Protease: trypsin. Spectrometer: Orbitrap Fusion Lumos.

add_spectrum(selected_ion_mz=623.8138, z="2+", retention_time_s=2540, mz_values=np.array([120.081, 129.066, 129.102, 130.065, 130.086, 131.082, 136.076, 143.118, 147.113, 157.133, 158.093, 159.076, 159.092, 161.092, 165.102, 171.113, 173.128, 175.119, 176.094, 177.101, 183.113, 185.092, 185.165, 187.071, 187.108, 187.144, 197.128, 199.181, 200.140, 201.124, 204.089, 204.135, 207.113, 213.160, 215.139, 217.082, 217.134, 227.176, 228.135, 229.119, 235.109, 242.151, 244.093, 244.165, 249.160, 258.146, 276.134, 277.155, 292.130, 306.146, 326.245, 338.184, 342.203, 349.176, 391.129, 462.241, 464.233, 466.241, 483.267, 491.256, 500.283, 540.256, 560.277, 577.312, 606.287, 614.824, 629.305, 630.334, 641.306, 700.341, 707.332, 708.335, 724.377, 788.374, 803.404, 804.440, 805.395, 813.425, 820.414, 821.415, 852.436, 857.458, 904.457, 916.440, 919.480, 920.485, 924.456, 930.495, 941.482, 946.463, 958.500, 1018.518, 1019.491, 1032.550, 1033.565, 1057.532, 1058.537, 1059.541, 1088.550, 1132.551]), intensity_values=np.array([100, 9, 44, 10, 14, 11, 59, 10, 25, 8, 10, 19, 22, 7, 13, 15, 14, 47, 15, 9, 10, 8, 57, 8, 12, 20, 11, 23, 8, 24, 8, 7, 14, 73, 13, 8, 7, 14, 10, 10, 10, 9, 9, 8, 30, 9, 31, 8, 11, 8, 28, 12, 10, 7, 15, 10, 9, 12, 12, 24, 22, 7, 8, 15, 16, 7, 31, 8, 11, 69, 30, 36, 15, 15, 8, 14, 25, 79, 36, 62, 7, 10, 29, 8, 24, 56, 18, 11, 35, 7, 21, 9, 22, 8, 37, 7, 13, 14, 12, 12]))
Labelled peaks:
imm(F) 120.081
a2+ 131.082
imm(Y) 136.076
y1-NH3+ 158.093
b2+ 159.076
y1+ 175.119
b3+ 306.146
y2+ 338.184
y3+ 466.241
y4+ 629.305
y5+ 700.341
y6+ 813.425
y7-NH3+ 924.456
y7+ 941.482
y8+ 1088.550
Leading candidate: SAFQLAYQYR
Probability correct: 0.99
PTMs: none
Calculated monoisotopic mass: 1245.6142 Da
Precursor mass error: -0.9 ppm
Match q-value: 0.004
Neutral mass: 1245.613 Da